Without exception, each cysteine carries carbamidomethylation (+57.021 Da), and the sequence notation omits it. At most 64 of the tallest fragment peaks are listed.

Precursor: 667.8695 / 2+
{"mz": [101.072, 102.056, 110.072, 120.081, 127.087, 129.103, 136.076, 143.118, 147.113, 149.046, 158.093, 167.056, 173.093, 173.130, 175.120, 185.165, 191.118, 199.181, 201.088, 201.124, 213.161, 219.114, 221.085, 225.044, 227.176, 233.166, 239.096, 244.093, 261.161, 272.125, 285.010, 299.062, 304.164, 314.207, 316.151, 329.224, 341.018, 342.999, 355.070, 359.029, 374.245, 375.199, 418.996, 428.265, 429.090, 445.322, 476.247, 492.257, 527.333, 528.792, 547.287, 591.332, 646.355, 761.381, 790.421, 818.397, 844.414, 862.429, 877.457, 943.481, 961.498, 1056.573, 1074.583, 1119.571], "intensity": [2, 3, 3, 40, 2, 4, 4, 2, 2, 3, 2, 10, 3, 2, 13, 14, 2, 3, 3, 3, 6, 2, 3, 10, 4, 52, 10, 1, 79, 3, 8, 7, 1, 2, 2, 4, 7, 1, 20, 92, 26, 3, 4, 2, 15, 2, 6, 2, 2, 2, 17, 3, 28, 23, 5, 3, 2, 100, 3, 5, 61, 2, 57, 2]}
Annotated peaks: [(862.429, "y8"), (261.161, "b2"), (961.498, "y9"), (1074.583, "y10"), (233.166, "a2"), (120.081, "Imm-F"), (646.355, "y6"), (374.245, "b3"), (761.381, "y7"), (547.287, "y5"), (185.165, "internal LV-28"), (175.120, "y1"), (476.247, "y4"), (213.161, "internal LV"), (943.481, "y9-18"), (227.176, "internal LL"), (199.181, "internal LL-28"), (375.199, "y3"), (201.124, "internal VT"), (102.056, "Imm-E"), (201.088, "internal AE"), (173.093, "internal AT"), (844.414, "y8-18"), (316.151, "internal VTD"), (314.207, "internal LVT"), (173.130, "internal VT-28"), (528.792, "y10-18^2"), (1056.573, "y10-18"), (158.093, "y1-17"), (304.164, "y2")]
Proposed sequence: FLLVTDVATAER
Match confidence: firm, 99%
Mods: none
Backbone bonds with an ion: 10 of 11
From protein: tRNA-modifying protein YgfZ (ygfZ, A0A7H8UE68)
Protein positions: 161-172
Species: Enterobacter cloacae

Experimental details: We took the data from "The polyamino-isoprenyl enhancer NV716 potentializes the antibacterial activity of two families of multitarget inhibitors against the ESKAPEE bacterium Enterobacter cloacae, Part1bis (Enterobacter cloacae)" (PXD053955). The sample under study is from Enterobacter cloacae. Proteins were subjected to digestion with trypsin. Tandem mass spectra were obtained on Q Exactive Plus. Charge deconvolution was applied to those fragments whose charge was readable.